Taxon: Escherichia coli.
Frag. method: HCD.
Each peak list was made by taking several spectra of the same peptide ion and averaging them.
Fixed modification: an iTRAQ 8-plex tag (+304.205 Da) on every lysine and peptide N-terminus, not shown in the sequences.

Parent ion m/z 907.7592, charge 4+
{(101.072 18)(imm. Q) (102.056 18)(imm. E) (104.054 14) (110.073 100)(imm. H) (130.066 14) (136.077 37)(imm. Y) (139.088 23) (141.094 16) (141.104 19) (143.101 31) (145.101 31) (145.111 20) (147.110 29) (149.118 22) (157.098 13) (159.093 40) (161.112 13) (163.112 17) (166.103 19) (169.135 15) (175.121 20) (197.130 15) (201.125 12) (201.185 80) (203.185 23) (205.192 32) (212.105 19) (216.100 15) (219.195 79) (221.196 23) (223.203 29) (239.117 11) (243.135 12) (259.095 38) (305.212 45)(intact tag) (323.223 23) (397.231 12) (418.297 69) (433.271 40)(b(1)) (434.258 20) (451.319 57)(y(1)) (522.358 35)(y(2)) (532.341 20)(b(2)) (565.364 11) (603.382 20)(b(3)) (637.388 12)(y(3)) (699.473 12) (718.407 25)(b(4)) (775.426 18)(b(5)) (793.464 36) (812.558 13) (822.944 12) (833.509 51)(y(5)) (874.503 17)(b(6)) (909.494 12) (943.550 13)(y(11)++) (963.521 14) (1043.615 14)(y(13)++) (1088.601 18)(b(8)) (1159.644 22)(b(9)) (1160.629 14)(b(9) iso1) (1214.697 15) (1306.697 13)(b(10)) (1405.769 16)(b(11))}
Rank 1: QVAN(+0.98)GVVDAFVHTVEQYVTKPVDAK
Estimated confidence: secure, 99%
Modifications: deamidation on N4
Theoretical neutral mass: 3627.0076 Da
Intensity explained: 39%
Species: Escherichia coli